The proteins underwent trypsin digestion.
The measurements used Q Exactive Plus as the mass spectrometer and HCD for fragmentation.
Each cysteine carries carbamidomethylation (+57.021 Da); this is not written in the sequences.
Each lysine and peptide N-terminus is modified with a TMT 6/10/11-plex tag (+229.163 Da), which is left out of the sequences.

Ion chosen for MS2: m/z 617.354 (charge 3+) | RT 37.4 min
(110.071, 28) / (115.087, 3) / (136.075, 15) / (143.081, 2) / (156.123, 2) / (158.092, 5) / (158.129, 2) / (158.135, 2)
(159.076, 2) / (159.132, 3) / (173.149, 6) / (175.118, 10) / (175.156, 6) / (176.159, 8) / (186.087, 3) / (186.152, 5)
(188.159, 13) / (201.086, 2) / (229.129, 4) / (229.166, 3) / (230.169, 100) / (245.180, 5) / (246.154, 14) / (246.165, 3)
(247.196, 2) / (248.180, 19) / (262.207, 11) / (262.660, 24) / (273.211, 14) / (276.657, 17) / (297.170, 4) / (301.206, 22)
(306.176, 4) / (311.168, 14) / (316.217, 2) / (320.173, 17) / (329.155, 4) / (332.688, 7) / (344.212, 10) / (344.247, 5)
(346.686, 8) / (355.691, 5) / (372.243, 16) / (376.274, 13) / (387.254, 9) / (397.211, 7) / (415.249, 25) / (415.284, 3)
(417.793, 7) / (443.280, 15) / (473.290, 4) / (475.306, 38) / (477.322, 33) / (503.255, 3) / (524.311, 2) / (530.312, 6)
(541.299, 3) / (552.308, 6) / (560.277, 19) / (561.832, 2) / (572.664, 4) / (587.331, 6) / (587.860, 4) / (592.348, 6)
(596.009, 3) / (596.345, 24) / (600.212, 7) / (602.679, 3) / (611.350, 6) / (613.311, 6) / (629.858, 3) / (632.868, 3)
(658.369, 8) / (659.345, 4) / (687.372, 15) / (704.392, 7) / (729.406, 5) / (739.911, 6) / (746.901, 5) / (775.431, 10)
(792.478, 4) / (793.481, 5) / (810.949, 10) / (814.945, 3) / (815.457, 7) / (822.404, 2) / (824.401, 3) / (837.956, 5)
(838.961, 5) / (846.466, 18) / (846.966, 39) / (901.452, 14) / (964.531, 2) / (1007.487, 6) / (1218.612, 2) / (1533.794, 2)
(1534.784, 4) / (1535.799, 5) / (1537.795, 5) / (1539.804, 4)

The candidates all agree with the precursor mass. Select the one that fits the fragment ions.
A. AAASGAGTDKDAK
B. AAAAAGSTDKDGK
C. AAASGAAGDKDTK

Result: C, AAASGAAGDKDTK.

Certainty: secure, 99%
Ions assigned: whole tag (230.169), a1 (273.211), b1 (301.206), a2 (344.247), b2 (372.243), y1 (376.274), a3 (415.284), b3 (443.280), y4++ (475.306), y2 (477.322), y5-NH3++ (524.311), b4 (530.312), b5 (587.331), y3 (592.348), parent-H2O+++ (611.350), b10++ (629.858), b6 (658.369), b11++ (687.372), y10++ (704.392), b7 (729.406), y11++ (739.911), y12++ (775.431), b9 (901.452)